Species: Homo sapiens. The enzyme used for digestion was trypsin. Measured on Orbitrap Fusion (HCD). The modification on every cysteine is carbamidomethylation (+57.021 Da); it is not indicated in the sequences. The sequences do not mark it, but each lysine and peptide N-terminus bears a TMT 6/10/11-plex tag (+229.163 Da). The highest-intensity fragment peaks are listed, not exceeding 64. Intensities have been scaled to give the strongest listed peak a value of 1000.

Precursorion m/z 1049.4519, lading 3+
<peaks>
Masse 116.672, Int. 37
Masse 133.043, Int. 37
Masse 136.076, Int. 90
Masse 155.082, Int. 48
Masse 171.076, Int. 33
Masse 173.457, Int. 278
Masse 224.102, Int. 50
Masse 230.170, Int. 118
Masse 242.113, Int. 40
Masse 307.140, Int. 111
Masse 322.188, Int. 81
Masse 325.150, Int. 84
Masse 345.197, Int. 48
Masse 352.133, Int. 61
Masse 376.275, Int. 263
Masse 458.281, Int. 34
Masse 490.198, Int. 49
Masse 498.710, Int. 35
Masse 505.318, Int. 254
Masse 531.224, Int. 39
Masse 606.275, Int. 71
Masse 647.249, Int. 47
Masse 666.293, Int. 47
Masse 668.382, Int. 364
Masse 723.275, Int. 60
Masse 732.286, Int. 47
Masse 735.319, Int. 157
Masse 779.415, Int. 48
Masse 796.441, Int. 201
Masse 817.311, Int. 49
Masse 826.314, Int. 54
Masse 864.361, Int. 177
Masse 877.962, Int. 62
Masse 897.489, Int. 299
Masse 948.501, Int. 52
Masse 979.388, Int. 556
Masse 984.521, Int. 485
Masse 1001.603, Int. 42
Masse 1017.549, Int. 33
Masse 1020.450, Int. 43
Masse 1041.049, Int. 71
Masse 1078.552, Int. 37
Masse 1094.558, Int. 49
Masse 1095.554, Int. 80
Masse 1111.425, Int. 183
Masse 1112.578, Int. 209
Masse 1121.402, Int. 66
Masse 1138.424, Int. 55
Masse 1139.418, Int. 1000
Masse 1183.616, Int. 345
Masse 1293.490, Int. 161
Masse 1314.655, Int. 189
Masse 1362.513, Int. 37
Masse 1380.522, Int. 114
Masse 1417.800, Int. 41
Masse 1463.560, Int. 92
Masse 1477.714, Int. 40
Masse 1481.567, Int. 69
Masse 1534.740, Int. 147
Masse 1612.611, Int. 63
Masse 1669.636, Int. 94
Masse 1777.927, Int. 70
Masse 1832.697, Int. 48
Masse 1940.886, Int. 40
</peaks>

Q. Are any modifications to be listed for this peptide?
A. No, none to report.

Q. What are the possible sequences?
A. DTCEEDCPGSTMGYMAQSTQYEK, 0.99

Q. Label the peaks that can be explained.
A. b7 = 1139.42; b6 = 979.39; y6 = 984.52; y3 = 668.38; y8 = 1183.62; y5 = 897.49; y1 = 376.28; y2 = 505.32; y7 = 1112.58; y4 = 796.44; y9 = 1314.66; a7 = 1111.43; b5 = 864.36; b9 = 1293.49; b4 = 735.32; y11 = 1534.74; cleaved tag = 230.17; b10 = 1380.52; b13 = 1669.64; b11-H2O = 1463.56; immonium Y = 136.08; y7-NH3 = 1095.55; b3 = 606.28; b11 = 1481.57; b7-H2O = 1121.40; b12 = 1612.61; internal MGY = 352.13; internal PGS-H2O = 224.10; y7-H2O = 1094.56; b1 = 345.20; internal PG = 155.08; y4-NH3 = 779.42; b14 = 1832.70; y10 = 1477.71; internal PGS = 242.11; internal PGSTMG = 531.22; immonium C(cam) = 133.04; b10-H2O = 1362.51